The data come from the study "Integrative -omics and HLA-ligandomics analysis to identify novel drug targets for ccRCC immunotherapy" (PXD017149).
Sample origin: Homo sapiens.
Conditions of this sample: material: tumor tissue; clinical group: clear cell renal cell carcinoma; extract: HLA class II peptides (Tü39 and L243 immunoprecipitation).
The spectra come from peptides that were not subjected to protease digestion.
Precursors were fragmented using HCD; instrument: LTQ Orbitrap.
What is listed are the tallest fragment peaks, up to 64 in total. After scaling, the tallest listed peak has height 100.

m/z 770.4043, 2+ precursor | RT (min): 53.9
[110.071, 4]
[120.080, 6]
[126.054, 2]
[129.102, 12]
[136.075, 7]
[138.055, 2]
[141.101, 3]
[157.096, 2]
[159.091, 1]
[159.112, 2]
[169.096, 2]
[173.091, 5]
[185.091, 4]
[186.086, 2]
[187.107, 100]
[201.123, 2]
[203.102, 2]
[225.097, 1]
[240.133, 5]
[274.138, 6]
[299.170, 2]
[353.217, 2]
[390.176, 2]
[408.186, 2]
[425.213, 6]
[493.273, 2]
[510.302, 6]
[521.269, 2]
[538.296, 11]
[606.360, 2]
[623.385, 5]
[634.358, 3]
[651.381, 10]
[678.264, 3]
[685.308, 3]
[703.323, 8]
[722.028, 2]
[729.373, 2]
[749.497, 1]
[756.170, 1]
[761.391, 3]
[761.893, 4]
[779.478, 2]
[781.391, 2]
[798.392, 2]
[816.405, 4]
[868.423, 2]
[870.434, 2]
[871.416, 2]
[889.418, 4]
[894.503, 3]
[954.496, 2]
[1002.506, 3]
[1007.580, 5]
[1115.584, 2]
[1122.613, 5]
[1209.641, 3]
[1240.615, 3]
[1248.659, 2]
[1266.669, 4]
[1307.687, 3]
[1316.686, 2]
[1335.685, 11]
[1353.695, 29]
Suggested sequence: [-17.0265]-QKGQIIKDIDSGSPA (confidence 0.99)
Share of listed intensity explained: 71%
Cleavages seen: 11 of 14
Species: Homo sapiens
Precursor neutral mass: 1538.794 Da
Peak labels: 187.107 (y2); 1353.695 (b13); 538.296 (b5); 1335.685 (b13-H2O); 651.381 (b6); 425.213 (b4); 510.302 (a5); 274.138 (y3); 1122.613 (b10); 1007.580 (b9); 623.385 (a6); 240.133 (b2); 761.893 (prec-NH3²⁺); 1266.669 (b12); 185.091 (internal-SP); 889.418 (y9); 894.503 (b8); 1209.641 (b11); 634.358 (b6-NH3); 1002.506 (y10); 761.391 (prec-H2O²⁺); 169.096 (y2-H2O); 779.478 (b7); 521.269 (b5-NH3); 871.416 (y9-H2O); 157.096 (internal-SP-CO); 299.170 (internal-GQI); 1115.584 (y11); 1248.659 (b12-H2O); 408.186 (b4-NH3); 186.086 (internal-GQ)